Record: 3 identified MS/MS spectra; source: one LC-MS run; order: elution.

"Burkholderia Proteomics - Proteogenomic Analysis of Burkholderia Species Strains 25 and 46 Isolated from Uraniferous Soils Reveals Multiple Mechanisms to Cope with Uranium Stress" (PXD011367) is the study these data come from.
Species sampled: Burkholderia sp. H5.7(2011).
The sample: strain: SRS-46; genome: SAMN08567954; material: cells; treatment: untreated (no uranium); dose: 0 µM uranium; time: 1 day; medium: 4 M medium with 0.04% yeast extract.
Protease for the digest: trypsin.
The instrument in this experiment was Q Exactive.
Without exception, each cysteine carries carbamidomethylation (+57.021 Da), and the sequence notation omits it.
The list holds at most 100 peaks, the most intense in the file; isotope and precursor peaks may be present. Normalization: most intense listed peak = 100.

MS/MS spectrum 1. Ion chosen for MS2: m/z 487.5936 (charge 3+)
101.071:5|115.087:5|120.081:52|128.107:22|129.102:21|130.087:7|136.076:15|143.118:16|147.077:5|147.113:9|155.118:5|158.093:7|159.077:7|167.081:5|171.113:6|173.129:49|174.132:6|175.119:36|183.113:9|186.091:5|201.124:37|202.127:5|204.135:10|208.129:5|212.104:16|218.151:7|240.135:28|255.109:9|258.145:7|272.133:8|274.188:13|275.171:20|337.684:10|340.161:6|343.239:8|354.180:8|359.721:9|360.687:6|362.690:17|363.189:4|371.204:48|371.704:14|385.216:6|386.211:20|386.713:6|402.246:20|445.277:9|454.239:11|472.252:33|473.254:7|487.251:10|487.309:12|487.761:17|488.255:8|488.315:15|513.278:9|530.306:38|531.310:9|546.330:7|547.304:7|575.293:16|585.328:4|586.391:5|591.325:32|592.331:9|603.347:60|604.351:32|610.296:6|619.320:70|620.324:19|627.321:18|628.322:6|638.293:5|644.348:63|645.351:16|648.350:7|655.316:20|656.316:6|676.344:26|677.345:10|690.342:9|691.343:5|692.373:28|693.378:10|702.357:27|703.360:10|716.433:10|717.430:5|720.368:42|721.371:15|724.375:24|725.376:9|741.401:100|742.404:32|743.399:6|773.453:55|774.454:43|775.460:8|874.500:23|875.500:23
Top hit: DRVTFTPNQQVR (99%)
Chemical formula: C62H101N21O20; Intensity explained: 52%; Observed mass: 1459.759 Da; Residues the ladder does not order: D1-R2
Annotated peaks: {"175.12": "y1", "274.19": "y2", "402.25": "y3", "530.31": "y4", "644.35": "y5", "741.40": "y6", "272.13": "b2", "371.20": "b3", "472.25": "b4", "619.32": "b5", "720.37": "b6", "360.69": "b6++", "158.09": "y1-NH3", "385.22": "y3-NH3", "513.28": "y4-NH3", "627.32": "y5-NH3", "724.38": "y6-NH3", "362.69": "y6-NH3++", "255.11": "b2-NH3", "354.18": "b3-NH3", "454.24": "b4-H2O", "702.36": "b6-H2O", "591.33": "a5", "692.37": "a6", "212.10": "int(PN)", "340.16": "int(PNQ)", "101.07": "immonium Q", "120.08": "immonium F", "363.19": "y6-NH3++ M+1", "473.25": "b4 M+1", "531.31": "y4 M+1", "592.33": "a5 M+1", "620.32": "b5 M+1", "628.32": "y5-NH3 M+1", "645.35": "y5 M+1", "693.38": "a6 M+1", "703.36": "b6-H2O M+1", "721.37": "b6 M+1", "725.38": "y6-NH3 M+1", "742.40": "y6 M+1"}
Probable second peptide in the scan: VTGIGTGIAGK/2 at m/z 487.29, with y1 147.11, b2 201.12, y2 204.14, b3 258.15, y3 275.17, y5 445.28, y7 603.35, y8 716.43, y9 773.45, y10 874.50

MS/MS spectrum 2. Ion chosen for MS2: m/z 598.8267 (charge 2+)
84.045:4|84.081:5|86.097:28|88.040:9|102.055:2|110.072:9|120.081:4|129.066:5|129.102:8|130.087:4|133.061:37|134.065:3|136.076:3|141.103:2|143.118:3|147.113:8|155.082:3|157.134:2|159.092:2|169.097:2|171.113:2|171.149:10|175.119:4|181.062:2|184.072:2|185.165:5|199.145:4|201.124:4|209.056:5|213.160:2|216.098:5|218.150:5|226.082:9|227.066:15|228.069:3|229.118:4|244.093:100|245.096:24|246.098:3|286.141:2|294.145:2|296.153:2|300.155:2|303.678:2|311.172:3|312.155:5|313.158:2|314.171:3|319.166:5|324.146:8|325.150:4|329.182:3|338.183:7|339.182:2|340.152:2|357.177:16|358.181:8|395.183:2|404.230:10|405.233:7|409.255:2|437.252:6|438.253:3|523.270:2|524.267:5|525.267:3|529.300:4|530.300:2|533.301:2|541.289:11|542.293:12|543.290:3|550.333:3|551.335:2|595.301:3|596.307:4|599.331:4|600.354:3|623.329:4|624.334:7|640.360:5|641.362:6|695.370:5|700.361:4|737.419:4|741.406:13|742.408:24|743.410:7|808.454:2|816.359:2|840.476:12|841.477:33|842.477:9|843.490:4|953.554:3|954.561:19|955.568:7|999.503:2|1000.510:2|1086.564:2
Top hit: DQIVTVHWAK (99%)
Chemical formula: C55H85N15O15; Intensity explained: 55%; Observed mass: 1195.639 Da; Residues the ladder does not order: D1-Q2
Annotated peaks: {"147.11": "y1", "218.15": "y2", "404.23": "y3", "541.29": "y4", "640.36": "y5", "741.41": "y6", "840.48": "y7", "953.55": "y8", "244.09": "b2", "357.18": "b3", "129.10": "y1-H2O", "130.09": "y1-NH3", "201.12": "y2-NH3", "524.27": "y4-NH3", "623.33": "y5-NH3", "226.08": "b2-H2O", "227.07": "b2-NH3", "340.15": "b3-NH3", "88.04": "a1", "216.10": "a2", "329.18": "a3", "185.17": "int(IV-CO)", "213.16": "int(IV)", "296.15": "int(HW-CO)", "324.15": "int(HW)", "338.18": "int(TVH)", "395.18": "int(HWA)", "437.25": "int(VTVH)", "84.05": "immonium Q-NH3", "84.08": "immonium K-NH3", "86.10": "immonium L/I", "110.07": "immonium H", "159.09": "immonium W", "228.07": "b2-NH3 M+1", "245.10": "b2 M+1", "246.10": "b2 M+2", "325.15": "int(HW) M+1", "339.18": "int(TVH) M+1", "358.18": "b3 M+1", "438.25": "int(VTVH) M+1", "525.27": "y4-NH3 M+1"}

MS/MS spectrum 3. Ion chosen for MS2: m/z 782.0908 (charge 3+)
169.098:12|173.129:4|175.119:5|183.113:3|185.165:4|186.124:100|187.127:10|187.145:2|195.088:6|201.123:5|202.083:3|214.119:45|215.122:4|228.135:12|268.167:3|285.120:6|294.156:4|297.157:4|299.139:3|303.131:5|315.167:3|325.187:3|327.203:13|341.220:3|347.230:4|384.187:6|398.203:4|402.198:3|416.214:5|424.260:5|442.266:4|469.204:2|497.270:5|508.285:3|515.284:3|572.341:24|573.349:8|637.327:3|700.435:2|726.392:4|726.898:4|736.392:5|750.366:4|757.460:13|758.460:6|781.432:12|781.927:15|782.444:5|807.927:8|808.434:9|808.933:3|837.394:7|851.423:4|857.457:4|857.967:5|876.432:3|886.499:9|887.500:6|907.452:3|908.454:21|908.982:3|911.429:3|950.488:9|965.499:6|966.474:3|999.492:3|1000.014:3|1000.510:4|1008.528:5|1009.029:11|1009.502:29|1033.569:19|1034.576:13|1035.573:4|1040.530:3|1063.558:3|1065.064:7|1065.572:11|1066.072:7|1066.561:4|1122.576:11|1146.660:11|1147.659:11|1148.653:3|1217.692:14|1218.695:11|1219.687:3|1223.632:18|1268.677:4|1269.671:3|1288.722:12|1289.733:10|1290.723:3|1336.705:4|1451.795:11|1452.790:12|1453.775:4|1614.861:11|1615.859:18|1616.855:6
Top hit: NVLSNTTYYAALFEGKPQSLK (90%)
Chemical formula: C107H166N26O33; Intensity explained: 63%; Observed mass: 2343.251 Da; Residues the ladder does not order: N1-V2, S4-N5, P17-Q18, S19-K21
Annotated peaks: {"347.23": "y3", "572.34": "y5", "700.44": "y6", "757.46": "y7", "886.50": "y8", "1033.57": "y9", "1146.66": "y10", "1217.69": "y11", "1288.72": "y12", "1451.80": "y13", "726.39": "y13++", "1614.86": "y14", "807.93": "y14++", "908.98": "y16++", "1009.50": "y18++", "214.12": "b2", "327.20": "b3", "999.49": "b18++", "508.29": "y9-H2O++", "1000.51": "y18-H2O++", "186.12": "a2", "173.13": "int(LS-CO)", "183.11": "int(LS-H2O)", "201.12": "int(LS)", "202.08": "int(SN)", "285.12": "int(SNT-H2O)", "297.16": "int(LSN-H2O)", "303.13": "int(SNT)", "315.17": "int(LSN)", "416.21": "int(LSNT)", "187.13": "a2 M+1", "215.12": "b2 M+1", "573.35": "y5 M+1", "726.90": "y13++ M+1", "758.46": "y7 M+1", "808.43": "y14++ M+1", "808.93": "y14++ M+2", "887.50": "y8 M+1", "1034.58": "y9 M+1", "1035.57": "y9 M+2", "1147.66": "y10 M+1", "1148.65": "y10 M+2", "1218.70": "y11 M+1", "1289.73": "y12 M+1", "1452.79": "y13 M+1", "1615.86": "y14 M+1", "1616.86": "y14 M+2"}
Probable second peptide in the scan: YAGKDYVNPGSEILSAEMMLR/3 at m/z 782.05, with y1 175.12, y6 750.37, y7 837.39, b8 911.43, y9 1063.56